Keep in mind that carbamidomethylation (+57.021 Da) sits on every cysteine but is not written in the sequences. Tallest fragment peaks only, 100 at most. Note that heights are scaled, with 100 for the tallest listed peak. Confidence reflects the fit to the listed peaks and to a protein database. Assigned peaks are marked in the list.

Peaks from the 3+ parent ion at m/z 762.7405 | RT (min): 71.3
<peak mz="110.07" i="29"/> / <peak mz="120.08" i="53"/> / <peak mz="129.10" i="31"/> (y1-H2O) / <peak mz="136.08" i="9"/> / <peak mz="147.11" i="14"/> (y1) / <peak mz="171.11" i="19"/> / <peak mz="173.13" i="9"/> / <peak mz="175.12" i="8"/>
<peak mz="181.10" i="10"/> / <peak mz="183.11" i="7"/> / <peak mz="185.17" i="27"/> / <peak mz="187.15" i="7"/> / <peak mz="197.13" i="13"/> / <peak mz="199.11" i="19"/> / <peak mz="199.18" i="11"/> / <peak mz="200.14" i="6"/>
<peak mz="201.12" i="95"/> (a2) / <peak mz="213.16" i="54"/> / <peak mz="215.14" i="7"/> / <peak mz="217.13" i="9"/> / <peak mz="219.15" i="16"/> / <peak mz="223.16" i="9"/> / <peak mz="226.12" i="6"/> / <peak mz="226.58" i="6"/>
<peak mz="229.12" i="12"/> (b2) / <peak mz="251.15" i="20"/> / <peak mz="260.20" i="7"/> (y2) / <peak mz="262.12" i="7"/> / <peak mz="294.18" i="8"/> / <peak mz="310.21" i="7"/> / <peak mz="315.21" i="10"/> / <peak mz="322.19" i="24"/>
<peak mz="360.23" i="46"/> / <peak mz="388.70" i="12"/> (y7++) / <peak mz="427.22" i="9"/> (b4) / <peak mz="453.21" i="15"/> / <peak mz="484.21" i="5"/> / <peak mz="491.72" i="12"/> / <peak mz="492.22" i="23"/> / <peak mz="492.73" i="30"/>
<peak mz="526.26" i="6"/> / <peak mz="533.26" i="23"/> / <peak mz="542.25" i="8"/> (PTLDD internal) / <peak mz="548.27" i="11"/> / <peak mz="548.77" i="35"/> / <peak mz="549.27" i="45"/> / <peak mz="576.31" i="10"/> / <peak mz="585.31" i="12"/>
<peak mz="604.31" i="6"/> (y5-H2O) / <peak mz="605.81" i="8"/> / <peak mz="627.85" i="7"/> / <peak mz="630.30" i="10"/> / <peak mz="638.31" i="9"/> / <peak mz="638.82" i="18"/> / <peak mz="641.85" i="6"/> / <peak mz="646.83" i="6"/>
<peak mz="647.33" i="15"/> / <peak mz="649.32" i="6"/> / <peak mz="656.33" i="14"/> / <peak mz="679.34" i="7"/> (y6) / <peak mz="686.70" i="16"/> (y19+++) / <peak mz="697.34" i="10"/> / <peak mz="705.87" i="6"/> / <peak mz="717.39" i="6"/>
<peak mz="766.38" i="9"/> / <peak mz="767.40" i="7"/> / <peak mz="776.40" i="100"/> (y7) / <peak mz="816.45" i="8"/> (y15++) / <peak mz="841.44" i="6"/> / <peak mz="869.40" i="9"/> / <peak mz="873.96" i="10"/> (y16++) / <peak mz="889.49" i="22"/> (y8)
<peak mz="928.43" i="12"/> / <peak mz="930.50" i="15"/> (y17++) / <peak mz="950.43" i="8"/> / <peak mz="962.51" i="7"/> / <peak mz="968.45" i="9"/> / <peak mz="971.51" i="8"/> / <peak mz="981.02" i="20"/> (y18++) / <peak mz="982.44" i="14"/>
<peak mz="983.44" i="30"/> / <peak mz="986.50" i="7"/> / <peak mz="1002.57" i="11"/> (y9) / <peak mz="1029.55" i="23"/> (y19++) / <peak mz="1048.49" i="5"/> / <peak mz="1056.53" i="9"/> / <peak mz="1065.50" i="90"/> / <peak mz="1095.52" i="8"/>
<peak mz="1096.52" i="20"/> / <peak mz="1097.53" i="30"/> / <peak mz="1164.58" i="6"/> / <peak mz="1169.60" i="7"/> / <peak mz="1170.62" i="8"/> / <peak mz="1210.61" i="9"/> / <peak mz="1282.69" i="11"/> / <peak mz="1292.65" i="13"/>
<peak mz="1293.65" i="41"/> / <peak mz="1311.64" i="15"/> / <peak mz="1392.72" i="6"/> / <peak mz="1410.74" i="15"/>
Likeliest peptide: DLPTLDDSLADKLLPGCTTLK - confident
PTMs: only the fixed ones
Molecular formula: C99H168N24O35S
Calculated mass: 2285.1825 Da
Share of listed intensity explained: 26%
Observed mass: 2285.200 Da
Order not shown by the fragments: D1-L2, D7-K12, G16-T19

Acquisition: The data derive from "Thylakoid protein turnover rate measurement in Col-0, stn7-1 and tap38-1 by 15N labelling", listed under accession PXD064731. The sample material stems from Arabidopsis thaliana. Conditions of this sample: strain: Col-0; genotype: wild type; treatment: 15N metabolic labelling. Proteolysis was carried out with trypsin. MS instrument: Orbitrap Exploris 240 | fragmentation: HCD.